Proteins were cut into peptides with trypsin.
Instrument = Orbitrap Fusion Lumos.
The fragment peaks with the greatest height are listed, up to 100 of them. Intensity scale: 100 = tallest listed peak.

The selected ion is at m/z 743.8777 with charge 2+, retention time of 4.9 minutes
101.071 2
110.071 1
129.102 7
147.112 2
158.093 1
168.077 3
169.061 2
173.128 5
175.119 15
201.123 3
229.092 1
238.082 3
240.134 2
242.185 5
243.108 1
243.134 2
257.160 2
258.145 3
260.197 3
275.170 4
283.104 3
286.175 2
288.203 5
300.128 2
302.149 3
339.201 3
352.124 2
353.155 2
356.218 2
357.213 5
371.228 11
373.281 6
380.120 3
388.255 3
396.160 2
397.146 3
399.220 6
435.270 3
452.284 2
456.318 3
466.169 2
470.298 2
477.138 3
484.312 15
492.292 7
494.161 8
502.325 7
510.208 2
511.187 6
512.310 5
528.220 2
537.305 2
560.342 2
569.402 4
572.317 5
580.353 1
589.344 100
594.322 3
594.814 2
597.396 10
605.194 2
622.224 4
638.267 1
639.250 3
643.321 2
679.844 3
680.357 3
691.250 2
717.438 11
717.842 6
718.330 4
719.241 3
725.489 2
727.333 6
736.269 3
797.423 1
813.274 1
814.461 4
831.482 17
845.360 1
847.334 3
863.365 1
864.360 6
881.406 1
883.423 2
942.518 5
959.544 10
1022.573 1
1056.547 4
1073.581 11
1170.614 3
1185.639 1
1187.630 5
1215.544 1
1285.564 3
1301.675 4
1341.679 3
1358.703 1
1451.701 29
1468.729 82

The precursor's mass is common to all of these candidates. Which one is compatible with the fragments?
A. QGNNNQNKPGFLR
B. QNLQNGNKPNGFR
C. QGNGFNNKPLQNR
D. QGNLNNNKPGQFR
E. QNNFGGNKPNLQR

A, sequence QGNNNQNKPGFLR. b and y ions with a match: 17 for A, 4 for B, 7 for C, 8 for D and 4 for E.

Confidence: very strong
Labelled peaks:
mz,ion
101.071,a1
158.093,a2
168.077,b2-H2O
169.061,b2-NH3
175.119,y1
229.092,internal NN
243.108,internal NQ
283.104,b3-NH3
288.203,y2
300.128,b3
302.149,internal PGF
396.160,b4-H2O
397.146,b4-NH3
435.270,y3
492.292,y4
510.208,b5-H2O
511.187,b5-NH3
528.220,b5
537.305,y9 2+
572.317,y5-NH3
589.344,y5
594.322,y10 2+
638.267,b6-H2O
639.250,b6-NH3
679.844,y12 2+
717.438,y6
814.461,y7-NH3
831.482,y7
942.518,y8-NH3
959.544,y8
1056.547,y9-NH3
1073.581,y9
1170.614,y10-NH3
1187.630,y10
1301.675,y11
1341.679,y12-NH3
1358.703,y12